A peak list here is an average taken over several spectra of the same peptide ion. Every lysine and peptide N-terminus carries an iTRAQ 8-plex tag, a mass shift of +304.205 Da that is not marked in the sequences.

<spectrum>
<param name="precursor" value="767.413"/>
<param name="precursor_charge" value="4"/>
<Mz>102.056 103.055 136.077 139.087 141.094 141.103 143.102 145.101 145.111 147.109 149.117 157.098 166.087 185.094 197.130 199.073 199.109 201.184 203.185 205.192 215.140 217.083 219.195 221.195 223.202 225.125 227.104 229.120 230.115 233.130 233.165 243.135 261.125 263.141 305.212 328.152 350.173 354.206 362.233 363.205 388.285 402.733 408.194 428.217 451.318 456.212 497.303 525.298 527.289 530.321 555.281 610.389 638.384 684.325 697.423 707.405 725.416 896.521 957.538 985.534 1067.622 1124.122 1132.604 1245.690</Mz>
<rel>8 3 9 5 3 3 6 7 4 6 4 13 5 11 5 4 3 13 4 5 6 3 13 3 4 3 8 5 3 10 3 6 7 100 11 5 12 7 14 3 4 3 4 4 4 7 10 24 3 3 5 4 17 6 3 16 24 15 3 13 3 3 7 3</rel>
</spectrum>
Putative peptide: GYLSPYFINKPETGAVELESPF
Conf.: 0.99
Modifications: only the fixed ones; Chemical formula: C130[13C]14H216N30[15N]2O41; Backbone bonds with an ion: 12 of 21; Source protein: Chaperonin GroEL (groEL, P0A6F5); Taxon: Escherichia coli; Order taken from the database: P5-Y6, N9-K10, P11-A15, V16-E19
Explained peaks:
y1: 166.087
y2: 263.141
y3: 350.173
b1: 362.233
b2: 525.298
b3: 638.384
b4: 725.416
b6: 985.534
b7: 1132.604
b8: 1245.690
b10++: 896.521
b15++: 1124.122
b4-H2O: 707.405
a2: 497.303
a3: 610.389
a4: 697.423
a6: 957.538
internal SP-CO: 157.098
internal SP: 185.094
internal ES-H2O: 199.073
internal PE-CO: 199.109
internal EL-CO: 215.140
internal ES: 217.083
internal EL-H2O: 225.125
internal PE: 227.104
internal VE: 229.120
internal TGA: 230.115
internal PY-CO: 233.130
internal EL: 243.135
internal PY: 261.125
internal PET: 328.152
internal PYF: 408.194
internal PETGA: 456.212
internal PETGAV: 555.281
internal PYFINK: 1067.622
immonium E: 102.056
immonium Y: 136.077
tag ion: 305.212

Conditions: The biological source of the sample is Escherichia coli. Peptide fragmentation: HCD.